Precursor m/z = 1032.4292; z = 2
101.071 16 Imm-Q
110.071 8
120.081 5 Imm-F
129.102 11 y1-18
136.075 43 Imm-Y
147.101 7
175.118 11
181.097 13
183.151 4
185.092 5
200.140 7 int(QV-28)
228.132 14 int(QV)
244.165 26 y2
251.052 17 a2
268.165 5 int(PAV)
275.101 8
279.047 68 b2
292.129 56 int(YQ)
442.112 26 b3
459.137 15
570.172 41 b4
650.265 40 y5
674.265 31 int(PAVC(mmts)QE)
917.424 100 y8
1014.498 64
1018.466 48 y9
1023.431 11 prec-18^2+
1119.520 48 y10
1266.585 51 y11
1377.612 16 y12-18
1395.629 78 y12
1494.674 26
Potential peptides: {"C(mmts)EYQVEFTTPAVC(mmts)QEPK": "high, 99%"}
Modifications: methylthio (MMTS) blocking on C1 and methylthio (MMTS) blocking on C13
Molecular formula: C88H134N20O29S4
Calculated monoisotopic mass: 2062.8508 Da

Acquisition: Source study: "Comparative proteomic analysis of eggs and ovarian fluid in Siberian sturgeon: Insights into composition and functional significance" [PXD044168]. Organism: Acipenser baerii. The enzyme used for digestion was trypsin. The experiment used Orbitrap Exploris 480 as its mass spectrometer.